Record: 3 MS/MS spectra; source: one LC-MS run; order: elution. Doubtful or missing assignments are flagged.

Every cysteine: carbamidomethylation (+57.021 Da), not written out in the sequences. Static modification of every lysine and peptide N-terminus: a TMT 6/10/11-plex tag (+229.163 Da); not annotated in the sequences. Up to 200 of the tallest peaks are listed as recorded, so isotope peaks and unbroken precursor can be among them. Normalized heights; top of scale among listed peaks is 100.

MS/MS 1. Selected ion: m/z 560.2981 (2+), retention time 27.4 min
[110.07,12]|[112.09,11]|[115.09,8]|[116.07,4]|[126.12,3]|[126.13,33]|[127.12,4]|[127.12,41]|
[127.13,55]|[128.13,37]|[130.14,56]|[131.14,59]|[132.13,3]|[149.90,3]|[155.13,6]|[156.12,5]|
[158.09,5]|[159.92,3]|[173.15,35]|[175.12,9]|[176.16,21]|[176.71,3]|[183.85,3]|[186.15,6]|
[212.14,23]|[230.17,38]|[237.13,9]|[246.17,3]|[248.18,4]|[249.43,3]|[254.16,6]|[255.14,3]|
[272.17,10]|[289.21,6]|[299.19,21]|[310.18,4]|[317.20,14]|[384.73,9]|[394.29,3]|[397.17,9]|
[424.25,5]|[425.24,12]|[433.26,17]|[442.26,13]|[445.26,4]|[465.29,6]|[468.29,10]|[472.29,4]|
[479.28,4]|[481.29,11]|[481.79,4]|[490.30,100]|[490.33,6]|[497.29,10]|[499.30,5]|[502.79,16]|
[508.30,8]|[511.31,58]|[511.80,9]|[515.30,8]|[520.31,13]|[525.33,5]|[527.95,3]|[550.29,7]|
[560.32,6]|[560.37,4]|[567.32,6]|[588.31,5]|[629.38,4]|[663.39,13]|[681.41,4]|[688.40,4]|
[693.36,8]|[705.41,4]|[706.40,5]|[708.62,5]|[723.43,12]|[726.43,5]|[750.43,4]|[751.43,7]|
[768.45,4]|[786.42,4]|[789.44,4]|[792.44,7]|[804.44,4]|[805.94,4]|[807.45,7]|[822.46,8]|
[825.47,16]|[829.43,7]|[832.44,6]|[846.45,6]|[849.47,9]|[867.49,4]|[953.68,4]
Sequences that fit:
#1 S[Phospho]PTPRPR (98%)
Modified residues: phosphorylation on S1
Calculated monoisotopic mass: 1118.5800 Da
Bonds covered: 4 of 6
Ion assignments: imm R-17 = 112.09; reporter = 126.12; reporter = 126.13; reporter = 127.12; reporter = 127.12; reporter = 127.13; reporter = 128.13; reporter = 130.14; reporter = 131.14; y1-17 = 158.09; y1 = 175.12; intact tag = 230.17; y2-18 = 254.16; y2-17 = 255.14; y2 = 272.17; b1 = 397.17; b6-98(2+) = 424.25; b3-98 = 497.29; y4-17 = 508.30; precursor-98(2+) = 511.31; y4 = 525.33; y6-18 = 705.41; y6-17 = 706.40; y6 = 723.43

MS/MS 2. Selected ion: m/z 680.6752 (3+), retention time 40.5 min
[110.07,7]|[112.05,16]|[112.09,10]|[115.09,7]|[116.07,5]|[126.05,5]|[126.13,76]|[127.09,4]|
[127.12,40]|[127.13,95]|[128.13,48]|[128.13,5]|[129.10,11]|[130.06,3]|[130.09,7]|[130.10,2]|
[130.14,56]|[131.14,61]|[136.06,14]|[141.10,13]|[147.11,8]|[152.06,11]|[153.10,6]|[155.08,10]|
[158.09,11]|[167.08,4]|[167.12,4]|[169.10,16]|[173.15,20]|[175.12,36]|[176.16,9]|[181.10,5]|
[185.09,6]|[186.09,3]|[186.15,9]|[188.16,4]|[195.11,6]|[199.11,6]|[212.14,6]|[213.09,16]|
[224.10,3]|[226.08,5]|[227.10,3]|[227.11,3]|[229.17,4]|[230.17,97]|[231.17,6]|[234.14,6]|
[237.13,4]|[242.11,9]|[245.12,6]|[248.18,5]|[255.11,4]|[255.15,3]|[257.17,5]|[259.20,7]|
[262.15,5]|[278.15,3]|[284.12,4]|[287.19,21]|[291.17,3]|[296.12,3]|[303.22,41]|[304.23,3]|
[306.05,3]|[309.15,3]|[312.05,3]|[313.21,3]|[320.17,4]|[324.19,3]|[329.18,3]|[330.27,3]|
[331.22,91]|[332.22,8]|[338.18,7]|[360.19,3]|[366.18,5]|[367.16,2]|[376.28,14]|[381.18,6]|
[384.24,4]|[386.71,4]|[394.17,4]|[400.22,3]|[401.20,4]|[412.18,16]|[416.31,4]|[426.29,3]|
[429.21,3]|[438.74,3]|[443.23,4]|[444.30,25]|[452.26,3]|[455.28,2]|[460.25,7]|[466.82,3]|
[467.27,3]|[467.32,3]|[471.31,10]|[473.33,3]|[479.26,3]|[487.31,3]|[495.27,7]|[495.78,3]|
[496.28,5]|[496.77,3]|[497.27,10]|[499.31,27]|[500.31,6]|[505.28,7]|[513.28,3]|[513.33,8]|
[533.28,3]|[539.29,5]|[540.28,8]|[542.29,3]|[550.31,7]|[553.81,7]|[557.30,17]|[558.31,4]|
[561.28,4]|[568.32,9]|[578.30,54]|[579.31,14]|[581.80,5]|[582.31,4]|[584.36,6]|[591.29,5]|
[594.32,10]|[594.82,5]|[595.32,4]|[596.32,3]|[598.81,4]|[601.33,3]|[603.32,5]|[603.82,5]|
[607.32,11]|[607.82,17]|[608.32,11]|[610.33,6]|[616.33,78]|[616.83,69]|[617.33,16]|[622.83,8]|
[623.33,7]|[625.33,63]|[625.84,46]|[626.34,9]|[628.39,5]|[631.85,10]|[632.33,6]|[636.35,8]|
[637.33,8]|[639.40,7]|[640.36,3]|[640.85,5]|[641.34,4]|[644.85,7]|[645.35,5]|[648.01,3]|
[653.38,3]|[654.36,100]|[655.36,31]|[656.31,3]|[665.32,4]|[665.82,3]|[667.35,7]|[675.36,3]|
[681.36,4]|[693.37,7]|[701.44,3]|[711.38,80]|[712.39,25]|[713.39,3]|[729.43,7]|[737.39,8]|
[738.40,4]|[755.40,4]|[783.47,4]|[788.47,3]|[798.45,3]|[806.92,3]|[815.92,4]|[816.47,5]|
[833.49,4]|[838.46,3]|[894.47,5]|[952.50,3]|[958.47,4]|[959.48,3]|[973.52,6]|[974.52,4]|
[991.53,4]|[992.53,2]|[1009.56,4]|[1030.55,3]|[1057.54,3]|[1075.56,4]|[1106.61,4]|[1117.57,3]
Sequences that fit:
#1 TPAPDPGS[Phospho]PRTPPPTSR (70%)
#2 TPAPDPGSPRT[Phospho]PPPTSR (30%)
Too few site-determining ions to place the modification firmly.
Ion assignments for the first candidate: imm R-17 = 112.09; reporter = 126.13; int. PG-28 = 127.09; reporter = 127.12; reporter = 127.13; reporter = 128.13; reporter = 128.13; reporter = 130.14; reporter = 131.14; int. PA-28 = 141.10; int. PG = 155.08; y1-17 = 158.09; int. PP-28 = 167.12; int. PA = 169.10; y1 = 175.12; int. TP-18 = 181.10; int. PD-28 = 185.09; int. PP = 195.11; int. TP = 199.11; int. PD = 213.09; intact tag = 230.17; intact tag M+1 = 231.17; y2-17 = 245.12; y2 = 262.15; int. APD = 284.12; a1 = 303.22; a1 M+1 = 304.23; b1 = 331.22; b1 M+1 = 332.22; int. PDPG = 367.16; int. PAPD = 381.18; y4-17 = 443.23; int. PRTP = 452.26; y4 = 460.25; a3 = 471.31; y9-18(2+) = 495.78; b3 = 499.31; b3 M+1 = 500.31; y5-18 = 539.29; y5-17 = 540.28; y5 = 557.30; y5 M+1 = 558.31; b10-98(2+) = 594.32; b10-98(2+) M+1 = 594.82; b10-98(2+) M+2 = 595.32; y12-98(2+) = 616.33; y12-98(2+) M+1 = 616.83; y12-98(2+) M+2 = 617.33; y6-18 = 636.35; y6-17 = 637.33; b11-98(2+) = 644.85; b11-98(2+) M+1 = 645.35; precursor-98(3+) = 648.01; y6 = 654.36; y6 M+1 = 655.36; y12-18(2+) = 656.31; y12(2+) = 665.32; y12(2+) M+1 = 665.82; b5-18 = 693.37; b5 = 711.38; b5 M+1 = 712.39; b5 M+2 = 713.39; y7-18 = 737.39; y7-18 M+1 = 738.40; y7 = 755.40; y8-17 = 894.47; y9-17 = 991.53; y9-17 M+1 = 992.53

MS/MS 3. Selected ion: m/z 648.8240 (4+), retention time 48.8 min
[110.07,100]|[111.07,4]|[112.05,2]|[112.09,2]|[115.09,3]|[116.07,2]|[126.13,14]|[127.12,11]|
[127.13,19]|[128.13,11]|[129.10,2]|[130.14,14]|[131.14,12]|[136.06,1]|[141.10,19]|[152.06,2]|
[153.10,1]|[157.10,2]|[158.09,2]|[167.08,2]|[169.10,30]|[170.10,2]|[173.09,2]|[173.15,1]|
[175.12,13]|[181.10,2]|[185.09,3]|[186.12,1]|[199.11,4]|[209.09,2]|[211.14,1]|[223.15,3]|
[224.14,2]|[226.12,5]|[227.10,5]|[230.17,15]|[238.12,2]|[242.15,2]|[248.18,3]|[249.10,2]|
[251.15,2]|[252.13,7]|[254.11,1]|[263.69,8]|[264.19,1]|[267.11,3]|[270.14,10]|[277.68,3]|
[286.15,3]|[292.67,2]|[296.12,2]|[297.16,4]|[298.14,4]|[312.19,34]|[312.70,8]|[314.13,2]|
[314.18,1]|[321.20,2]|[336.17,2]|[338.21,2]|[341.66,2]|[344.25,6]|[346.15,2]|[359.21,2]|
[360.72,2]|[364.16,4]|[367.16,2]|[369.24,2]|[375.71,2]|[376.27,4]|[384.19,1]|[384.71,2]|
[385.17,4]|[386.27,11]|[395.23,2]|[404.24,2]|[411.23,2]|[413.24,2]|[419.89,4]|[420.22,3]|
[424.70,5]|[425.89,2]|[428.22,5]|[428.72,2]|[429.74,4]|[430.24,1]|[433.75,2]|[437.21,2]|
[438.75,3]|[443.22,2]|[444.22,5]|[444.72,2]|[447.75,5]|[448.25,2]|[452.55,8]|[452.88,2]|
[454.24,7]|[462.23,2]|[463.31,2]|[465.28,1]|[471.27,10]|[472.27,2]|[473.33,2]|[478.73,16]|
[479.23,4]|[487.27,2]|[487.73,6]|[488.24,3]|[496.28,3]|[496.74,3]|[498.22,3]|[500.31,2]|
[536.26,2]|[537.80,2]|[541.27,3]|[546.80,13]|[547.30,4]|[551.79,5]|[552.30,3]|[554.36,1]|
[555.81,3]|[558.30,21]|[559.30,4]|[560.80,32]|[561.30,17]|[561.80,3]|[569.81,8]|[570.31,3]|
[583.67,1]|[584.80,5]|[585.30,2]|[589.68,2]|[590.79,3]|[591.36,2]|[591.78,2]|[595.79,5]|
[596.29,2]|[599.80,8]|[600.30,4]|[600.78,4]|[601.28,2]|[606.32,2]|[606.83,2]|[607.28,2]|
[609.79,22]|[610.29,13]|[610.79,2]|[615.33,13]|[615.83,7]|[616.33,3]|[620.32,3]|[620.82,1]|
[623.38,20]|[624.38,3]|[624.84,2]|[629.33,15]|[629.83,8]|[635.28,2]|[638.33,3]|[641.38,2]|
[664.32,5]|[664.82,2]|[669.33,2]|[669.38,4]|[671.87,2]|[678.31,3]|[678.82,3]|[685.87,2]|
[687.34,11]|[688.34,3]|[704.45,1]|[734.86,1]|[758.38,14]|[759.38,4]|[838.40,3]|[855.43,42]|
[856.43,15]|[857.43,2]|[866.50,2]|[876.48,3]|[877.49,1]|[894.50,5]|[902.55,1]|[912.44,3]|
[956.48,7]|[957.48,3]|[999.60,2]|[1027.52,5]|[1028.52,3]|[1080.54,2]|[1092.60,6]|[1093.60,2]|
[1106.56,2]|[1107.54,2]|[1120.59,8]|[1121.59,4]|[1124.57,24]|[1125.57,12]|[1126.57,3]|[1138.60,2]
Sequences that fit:
#1 RPAS[Phospho]PSSPEHLPATPAESPAQR (50%)
#2 RPASPSS[Phospho]PEHLPATPAESPAQR (40%)
#3 RPASPS[Phospho]SPEHLPATPAESPAQR (10%)
Too few site-determining ions to place the modification firmly.
Ion assignments for the first candidate: imm H = 110.07; imm H M+1 = 111.07; imm R-17 = 112.09; reporter = 126.13; reporter = 127.12; reporter = 127.13; reporter = 128.13; reporter = 130.14; reporter = 131.14; int. PA-28 = 141.10; int. PS-28 = 157.10; y1-17 = 158.09; int. PS-18 = 167.08; int. PA = 169.10; int. PA M+1 = 170.10; int. AT = 173.09; y1 = 175.12; int. TP-18 = 181.10; int. PS = 185.09; int. TP = 199.11; int. PE-18 = 209.09; int. LP = 211.14; int. HL-28 = 223.15; int. PE = 227.10; intact tag = 230.17; int. EH-18 = 249.10; int. HL = 251.15; int. PAT-18 = 252.13; int. EH = 267.11; int. PAT = 270.14; b3(2+) = 277.68; y2-17 = 286.15; int. SPE-18 = 296.12; int. PAQ = 297.16; int. PAE = 298.14; b4-98(2+) = 312.19; b4-98(2+) M+1 = 312.70; int. SPE = 314.13; int. PEH-18 = 346.15; b5-98(2+) = 360.72; int. PEH = 364.16; int. SPAQ = 384.19; int. PAES = 385.17; b1 = 386.27; b6-98(2+) = 404.24; y8(2+) = 428.22; y8(2+) M+1 = 428.72; b6-18(2+) = 444.22; b6-18(2+) M+1 = 444.72; b7-98(2+) = 447.75; b7-98(2+) M+1 = 448.25; b10(3+) = 452.55; b10(3+) M+1 = 452.88; y4-17 = 454.24; y4 = 471.27; y4 M+1 = 472.27; b7-18(2+) = 487.73; b7-18(2+) M+1 = 488.24; b8-98(2+) = 496.28; b7(2+) = 496.74; int. PSSPE = 498.22; b8-18(2+) = 536.26; y5-17 = 541.27; b3 = 554.36; y5 = 558.30; y5 M+1 = 559.30; b9-98(2+) = 560.80; b9-98(2+) M+1 = 561.30; b9-98(2+) M+2 = 561.80; b9-18(2+) = 600.78; b9-18(2+) M+1 = 601.28; b9(2+) = 609.79; b9(2+) M+1 = 610.29; b9(2+) M+2 = 610.79; b4-98 = 623.38; b4-98 M+1 = 624.38; b10-98(2+) = 629.33; b10-98(2+) M+1 = 629.83; int. PSSPEH = 635.28; y6-18 = 669.33; b10(2+) = 678.31; b10(2+) M+1 = 678.82; b11-98(2+) = 685.87; y6 = 687.34; y6 M+1 = 688.34; b11(2+) = 734.86; y7 = 758.38; y7 M+1 = 759.38; y8-17 = 838.40; y8 = 855.43; y8 M+1 = 856.43; y8 M+2 = 857.43; b7-98 = 894.50; y9 = 956.48; y9 M+1 = 957.48; y10 = 1027.52; y10 M+1 = 1028.52; y11-18 = 1106.56; y11-17 = 1107.54; b9-98 = 1120.59; b9-98 M+1 = 1121.59; y11 = 1124.57; y11 M+1 = 1125.57; y11 M+2 = 1126.57

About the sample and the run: Origin (species): Homo sapiens. The study asks how pancreatic cancer cells adapt to pharmacologic inhibition of the amino acid transporter LAT1. MIA PaCa-2 cells were treated with the LAT1 inhibitor JPH203, and a second experiment combined it with the AKT inhibitor MK-2206. Each experiment is one TMT-multiplexed set: the phosphoproteomics set was enriched by IMAC and run as several fractions, and the combination set was run as two runs. Enzyme: trypsin. Which instrument? Q Exactive.